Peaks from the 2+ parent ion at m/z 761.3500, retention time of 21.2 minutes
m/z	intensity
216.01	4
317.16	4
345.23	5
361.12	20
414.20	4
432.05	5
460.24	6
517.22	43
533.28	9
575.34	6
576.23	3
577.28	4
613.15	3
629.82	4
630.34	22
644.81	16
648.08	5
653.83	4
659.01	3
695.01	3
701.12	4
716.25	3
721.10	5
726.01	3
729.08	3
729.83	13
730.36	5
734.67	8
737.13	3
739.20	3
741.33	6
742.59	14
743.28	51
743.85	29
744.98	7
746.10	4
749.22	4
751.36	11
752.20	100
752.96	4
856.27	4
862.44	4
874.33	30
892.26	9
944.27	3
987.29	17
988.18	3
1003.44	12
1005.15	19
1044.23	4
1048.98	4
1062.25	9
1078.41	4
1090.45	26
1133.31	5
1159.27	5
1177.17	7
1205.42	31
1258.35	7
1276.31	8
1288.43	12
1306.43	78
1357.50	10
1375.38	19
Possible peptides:
- SQTDSEDEIGDVVK (99%)
Chemical formula: C61H100N16O29
Calculated mass: 1520.6842 Da
Cleavages seen: 11 of 13
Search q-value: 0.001
Protein: CopG domain protein (VNG_2163H, Q9HNC1)
Taxon: Halobacterium salinarum
Measured neutral mass: 1520.685 Da
Order not shown by the fragments: S1-Q2, D7-E8
Peak assignments: 345.23 y3, 460.24 y4, 517.22 y5, 630.34 y6, 874.33 y8, 1003.44 y9, 1090.45 y10, 1205.42 y11, 1306.43 y12, 653.83 y12^2, 216.01 b2, 317.16 b3, 432.05 b4, 648.08 b6, 892.26 b8, 1005.15 b9, 1062.25 b10, 1177.17 b11, 1276.31 b12, 1375.38 b13, 613.15 y6-NH3, 741.33 y7-H2O, 856.27 y8-H2O, 1288.43 y12-H2O, 644.81 y12-H2O^2, 414.20 b4-H2O, 987.29 b9-H2O, 1044.23 b10-H2O, 1159.27 b11-H2O, 1258.35 b12-H2O, 1357.50 b13-H2O, 752.20 precursor-H2O^2

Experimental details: Organisms in this study: Halobacterium salinarum and Homo sapiens. Experimental condition: strain: NRC-1; material: gas vesicle-depleted cell lysate; medium: complex Halobacterium medium with trace metals (CM+). Proteins were digested with trypsin. Instrument used: LTQ Orbitrap. Fragmentation used: CID. Fragment tolerance: 0.5 m/z.